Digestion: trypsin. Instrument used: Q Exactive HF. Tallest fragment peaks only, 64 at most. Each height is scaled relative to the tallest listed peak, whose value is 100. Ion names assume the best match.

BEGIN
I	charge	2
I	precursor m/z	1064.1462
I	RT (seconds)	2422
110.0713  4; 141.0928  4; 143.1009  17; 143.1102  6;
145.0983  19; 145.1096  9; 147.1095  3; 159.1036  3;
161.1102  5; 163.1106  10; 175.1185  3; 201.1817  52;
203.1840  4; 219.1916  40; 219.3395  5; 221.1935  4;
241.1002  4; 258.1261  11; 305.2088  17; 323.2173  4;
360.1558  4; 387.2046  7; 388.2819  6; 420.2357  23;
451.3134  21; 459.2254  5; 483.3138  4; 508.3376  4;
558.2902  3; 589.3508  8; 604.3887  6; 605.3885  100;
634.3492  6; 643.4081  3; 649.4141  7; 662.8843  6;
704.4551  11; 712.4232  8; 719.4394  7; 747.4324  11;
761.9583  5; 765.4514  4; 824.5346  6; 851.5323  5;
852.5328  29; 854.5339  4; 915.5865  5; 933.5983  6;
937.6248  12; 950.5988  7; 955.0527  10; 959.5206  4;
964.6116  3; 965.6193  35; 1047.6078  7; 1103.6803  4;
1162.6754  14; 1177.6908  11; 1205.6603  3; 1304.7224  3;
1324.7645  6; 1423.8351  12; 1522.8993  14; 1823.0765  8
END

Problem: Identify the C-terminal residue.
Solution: K, that is, lysine.

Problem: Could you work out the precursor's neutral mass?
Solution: Computed: 2126.278 Da. Method: (m/z − 1.00728) × 2.

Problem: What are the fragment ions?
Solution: y1 +K[+304.2054] at 451.3134, y2 +G at 508.3376, y3 +P at 605.3885, y4 +V at 704.4551, y6 +FV at 950.5988, y8 +PD at 1162.6754, y10++ +K[+304.2054]I at 854.5339, b1 +[+304.2054]-D at 420.2357, b2 +K[+304.2054] at 852.5328, b3 +I at 965.6193, b5 +PD at 1177.6908, b5++ at 589.3508, b6 +F at 1324.7645, b6++ at 662.8843, b7 +V at 1423.8351, b7++ at 712.4232, b8 +V at 1522.8993, b8++ at 761.9583, y7-H2O at 1047.6078, a2 at 824.5346, a3 at 937.6248, PDF internal at 360.1558, PDFVV internal at 558.2902, cleaved tag at 305.2088

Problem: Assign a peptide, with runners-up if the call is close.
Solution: [+304.2054]-DK[+304.2054]IPDFVVPGK[+304.2054]
Est. probability: 0.99